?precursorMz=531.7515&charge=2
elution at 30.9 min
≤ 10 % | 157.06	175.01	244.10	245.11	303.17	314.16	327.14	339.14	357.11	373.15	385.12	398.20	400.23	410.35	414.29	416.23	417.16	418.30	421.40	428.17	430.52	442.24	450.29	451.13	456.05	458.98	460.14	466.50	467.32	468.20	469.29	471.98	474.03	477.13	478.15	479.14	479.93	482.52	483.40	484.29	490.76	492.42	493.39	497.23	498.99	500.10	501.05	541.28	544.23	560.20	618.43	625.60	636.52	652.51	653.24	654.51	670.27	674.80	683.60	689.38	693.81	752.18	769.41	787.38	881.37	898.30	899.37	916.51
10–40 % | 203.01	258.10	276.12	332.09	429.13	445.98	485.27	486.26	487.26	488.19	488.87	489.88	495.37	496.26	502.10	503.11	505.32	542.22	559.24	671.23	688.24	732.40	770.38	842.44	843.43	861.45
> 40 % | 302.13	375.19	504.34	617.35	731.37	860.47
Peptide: SDENLEVEK
Match probability: 99%
Intensity explained: 59%
Bond coverage: 8 of 8
Protein: Uncharacterized protein (mhp487, Q600G8)
Organism: Mesomycoplasma hyopneumoniae
Precursor neutral mass: 1061.488 Da
Peaks accounted for:
175.01,a2
203.01,b2
258.10,y2-18
276.12,y2
314.16,b3-18
332.09,b3
375.19,y3
428.17,b4-18
429.13,b4-17
445.98,b4
486.26,y4-18
488.19,y8(2+)
504.34,y4
505.32,y4 iso1
541.28,b5-18
542.22,b5-17
559.24,b5
560.20,b5 iso1
617.35,y5
618.43,y5 iso1
670.27,b6-18
671.23,b6-17
688.24,b6
689.38,b6 iso1
731.37,y6
732.40,y6 iso1
770.38,b7-17
787.38,b7
842.44,y7-18
843.43,y7-17
860.47,y7
861.45,y7 iso1
898.30,b8-18
899.37,b8-17
916.51,b8

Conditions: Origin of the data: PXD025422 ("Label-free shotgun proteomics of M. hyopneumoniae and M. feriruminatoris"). Species listed for the study: Mesomycoplasma hyopneumoniae 232 and Mycoplasma feriruminatoris. Washed cell pellets lysed in urea or SDS (FASP) buffer, reduced, alkylated, digested with Lys-C then trypsin, C18 desalted; nanoLC C18 120 min gradient on LTQ-Orbitrap Velos Pro, positive DDA top-20 CID. Sample conditions: strain: 232; material: cells; medium: Hayflick medium without glucose with 0.5% sodium pyruvate; time: 48 h growth. Enzymatic digestion was performed using trypsin. Instrument: LTQ Orbitrap Velos, CID. Fragment masses are of low resolution, good to about 0.5 m/z.